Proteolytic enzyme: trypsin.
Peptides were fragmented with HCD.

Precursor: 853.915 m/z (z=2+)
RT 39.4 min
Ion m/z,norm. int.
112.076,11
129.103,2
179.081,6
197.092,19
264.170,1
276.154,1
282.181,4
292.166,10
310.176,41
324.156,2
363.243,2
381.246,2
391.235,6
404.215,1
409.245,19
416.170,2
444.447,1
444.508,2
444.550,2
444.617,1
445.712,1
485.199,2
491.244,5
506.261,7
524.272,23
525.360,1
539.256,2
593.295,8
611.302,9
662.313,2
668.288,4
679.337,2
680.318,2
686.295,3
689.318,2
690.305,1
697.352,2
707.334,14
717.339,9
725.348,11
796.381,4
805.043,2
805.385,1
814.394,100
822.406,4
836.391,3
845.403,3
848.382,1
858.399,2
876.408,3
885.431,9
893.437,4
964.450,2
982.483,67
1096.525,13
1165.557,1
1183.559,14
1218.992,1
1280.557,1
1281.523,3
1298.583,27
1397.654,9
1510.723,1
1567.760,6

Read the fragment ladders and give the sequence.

At charge 2+, a precursor m/z of 853.915 gives a neutral mass of 1705.815 Da.

y series from the C-terminal end, starting value H2O + H+ (19.018):
y2 276.154: +257.136 = maybe A + W, or E + K, or R + T; order not shown
y3 404.215: +128.061 = Q
y4 491.244: +87.029 = S
y6 717.339: +226.095 = maybe E + P; order not shown
y7 814.394: +97.055 = P
y8 885.431: +71.037 = A
y9 982.483: +97.052 = P
y10 1096.525: +114.042 = N
y11 1183.559: +87.034 = S
y12 1298.583: +115.024 = D
y13 1397.654: +99.071 = V
y15 1567.760: +170.106 = maybe A + V, or G + L/I; order not shown
From the end of the y ladder to the whole peptide (MH+): 139.06 = P with the terminal +42.01

Reading the b ions from the N-terminus, with a proton (1.007) as the start:
b? 197.092: +196.085 = an unresolved gap
b? 310.176: +113.084 = L/I
b? 409.245: +99.069 = V
b? 524.272: +115.027 = D
b? 611.302: +87.030 = S
b? 725.348: +114.046 = N
b? 822.406: +97.058 = P
b? 893.437: +71.031 = A

Joining the ladders at b 197.092 and y 1567.760: 57.02 = G

So far the sequence reads [Acetyl]-PGLVDSNPAP[226.095]SQ[257.136], with masses in place of the unread parts. I and L are not distinguished.

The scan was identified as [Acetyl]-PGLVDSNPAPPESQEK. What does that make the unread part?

PE weighs 226.095, for the gap of 226.095.
EK weighs 257.138, for the gap of 257.136.
Calculated mass 1705.816 Da; observed 1705.815 Da.

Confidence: confident, 99%
Peaks accounted for: 276.154 is y2, 404.215 is y3, 491.244 is y4, 717.339 is y6, 814.394 is y7, 885.431 is y8, 982.483 is y9, 1096.525 is y10, 1183.559 is y11, 1298.583 is y12, 1397.654 is y13, 1567.760 is y15, 197.092 is b2, 310.176 is b3, 409.245 is b4, 524.272 is b5, 611.302 is b6, 725.348 is b7, 822.406 is b8, 893.437 is b9, 129.103 is y1-H2O, 796.381 is y7-H2O, 1165.557 is y11-H2O, 179.081 is b2-H2O, 292.166 is b3-H2O, 391.235 is b4-H2O, 506.261 is b5-H2O, 593.295 is b6-H2O, 707.334 is b7-H2O, 876.408 is b9-NH3, 112.076 is a1, 282.181 is a3, 697.352 is a7, 845.403 is precursor-NH3++, 324.156 is int(PPE), 668.288 is int(PPESQE)